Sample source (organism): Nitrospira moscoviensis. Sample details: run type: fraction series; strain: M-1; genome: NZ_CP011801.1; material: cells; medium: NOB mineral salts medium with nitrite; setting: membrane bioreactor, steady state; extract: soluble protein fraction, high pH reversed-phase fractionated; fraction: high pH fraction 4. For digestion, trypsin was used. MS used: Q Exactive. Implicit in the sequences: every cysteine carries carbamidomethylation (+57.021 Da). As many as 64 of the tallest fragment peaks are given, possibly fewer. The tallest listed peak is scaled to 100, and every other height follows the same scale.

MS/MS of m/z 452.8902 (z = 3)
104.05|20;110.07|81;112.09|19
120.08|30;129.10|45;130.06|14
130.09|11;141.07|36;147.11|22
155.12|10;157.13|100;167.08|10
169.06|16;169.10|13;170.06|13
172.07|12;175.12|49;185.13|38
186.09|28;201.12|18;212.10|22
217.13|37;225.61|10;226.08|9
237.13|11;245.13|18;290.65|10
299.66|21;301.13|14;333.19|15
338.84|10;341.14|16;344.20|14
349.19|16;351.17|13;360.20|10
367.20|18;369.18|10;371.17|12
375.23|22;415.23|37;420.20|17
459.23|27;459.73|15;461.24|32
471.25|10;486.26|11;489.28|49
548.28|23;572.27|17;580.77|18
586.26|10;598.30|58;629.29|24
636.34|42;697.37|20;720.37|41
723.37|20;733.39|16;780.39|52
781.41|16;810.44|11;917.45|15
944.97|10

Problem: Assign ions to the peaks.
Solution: 175.12 y_1 | 375.23 y_3 | 489.28 y_4 | 636.34 y_5 | 723.37 y_6 | 780.39 y_7 | 917.45 y_8 | 459.23 y_8 2+ | 580.77 y_10 2+ | 629.29 y_11 2+ | 341.14 int PNE | 110.07 immonium H | 112.09 immonium R-NH3 | 120.08 immonium F

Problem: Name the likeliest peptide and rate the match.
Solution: VPNEHGSFNSLR
Probability: 0.99
Probable co-eluting peptide: ANEVMLVHTQGR (3+, m/z 452.23): 186.09 b_2 | 360.20 y_3 | 461.24 y_4 | 598.30 y_5 | 697.37 y_6